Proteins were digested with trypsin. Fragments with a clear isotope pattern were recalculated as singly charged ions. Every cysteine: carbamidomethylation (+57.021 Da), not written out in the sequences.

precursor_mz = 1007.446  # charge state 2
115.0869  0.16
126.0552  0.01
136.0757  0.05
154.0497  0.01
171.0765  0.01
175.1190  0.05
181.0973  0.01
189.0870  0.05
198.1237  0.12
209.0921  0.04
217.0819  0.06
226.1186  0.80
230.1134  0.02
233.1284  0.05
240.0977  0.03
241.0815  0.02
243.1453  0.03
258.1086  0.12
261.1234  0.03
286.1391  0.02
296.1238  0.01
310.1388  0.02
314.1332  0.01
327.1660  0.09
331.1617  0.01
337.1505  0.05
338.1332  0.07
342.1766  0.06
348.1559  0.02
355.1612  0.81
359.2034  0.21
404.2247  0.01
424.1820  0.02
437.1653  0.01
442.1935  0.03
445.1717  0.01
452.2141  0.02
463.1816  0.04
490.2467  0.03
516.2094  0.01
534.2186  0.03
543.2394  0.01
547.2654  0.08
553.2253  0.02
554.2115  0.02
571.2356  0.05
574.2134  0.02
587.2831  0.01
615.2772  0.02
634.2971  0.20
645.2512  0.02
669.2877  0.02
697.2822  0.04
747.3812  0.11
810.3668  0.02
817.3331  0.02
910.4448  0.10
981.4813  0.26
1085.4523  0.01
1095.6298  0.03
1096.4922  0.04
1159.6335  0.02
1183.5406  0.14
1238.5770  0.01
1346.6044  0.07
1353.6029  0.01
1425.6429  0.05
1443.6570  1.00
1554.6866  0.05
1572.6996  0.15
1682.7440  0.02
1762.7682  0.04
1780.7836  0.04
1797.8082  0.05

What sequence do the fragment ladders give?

In neutral form, the 2+ precursor at m/z 1007.446 has a mass of 2012.877 Da.

Series: y; read from: C-terminus; start: water plus a proton (19.018):
y1 175.1190: +156.1012 = R
y3 359.2034: +184.0844 = maybe P + S; order not shown
y4 490.2467: +131.0433 = M
y5 547.2654: +57.0187 = G
y6 634.2971: +87.0317 = S
y7 747.3812: +113.0841 = L/I
y8 910.4448: +163.0636 = Y
y9 981.4813: +71.0365 = A
y11 1183.5406: +202.0593 = maybe A + M, or D + S; order not shown
y12 1346.6044: +163.0638 = Y
y13 1443.6570: +97.0526 = P
y14 1572.6996: +129.0426 = E
y16 1797.8082: +225.1086 = maybe P + Q; order not shown
From the last y ion up to MH+: 216.08 = maybe D + T, or E + S; order not shown

b series from the N-terminal end, starting value H+ (1.007):
b2 217.0819: +216.0746 = maybe D + T, or E + S; order not shown
b3 314.1332: +97.0513 = P
b4 442.1935: +128.0603 = Q
b5 571.2356: +129.0421 = E

Sequence with mass gaps: [gap 216.0746]PQEPY[gap 202.0593]AYLSGM[gap 184.0844]R. Any L could be I.

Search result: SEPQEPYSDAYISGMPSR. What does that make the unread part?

SE weighs 216.075, for the gap of 216.0746.
SD weighs 202.059, for the gap of 202.0593.
PS weighs 184.085, for the gap of 184.0844.
Calculated mass 2012.879 Da; observed 2012.877 Da.

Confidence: 0.99
Peak annotations:
m/z 175.1190: y1
m/z 359.2034: y3
m/z 490.2467: y4
m/z 547.2654: y5
m/z 634.2971: y6
m/z 747.3812: y7
m/z 910.4448: y8
m/z 981.4813: y9
m/z 1183.5406: y11
m/z 1346.6044: y12
m/z 1443.6570: y13
m/z 1572.6996: y14
m/z 1797.8082: y16
m/z 217.0819: b2
m/z 314.1332: b3
m/z 442.1935: b4
m/z 571.2356: b5
m/z 342.1766: y3-NH3
m/z 1425.6429: y13-H2O
m/z 1554.6866: y14-H2O
m/z 1682.7440: y15-H2O
m/z 1780.7836: y16-NH3
m/z 296.1238: b3-H2O
m/z 424.1820: b4-H2O
m/z 553.2253: b5-H2O
m/z 554.2115: b5-NH3
m/z 189.0870: a2
m/z 286.1391: a3
m/z 543.2394: a5
m/z 198.1237: internal PQ-CO
m/z 226.1186: internal PQ
m/z 230.1134: internal QE-CO
m/z 233.1284: internal PY-CO
m/z 240.0977: internal QE-H2O
m/z 258.1086: internal QE
m/z 261.1234: internal PY
m/z 337.1505: internal EPQ-H2O
m/z 348.1559: internal PYS
m/z 355.1612: internal EPQ
m/z 437.1653: internal YSDA
m/z 452.2141: internal PQEP
m/z 463.1816: internal PYSD
m/z 534.2186: internal PYSDA
m/z 615.2772: internal PQEPY
m/z 697.2822: internal PYSDAY
m/z 136.0757: Imm-Y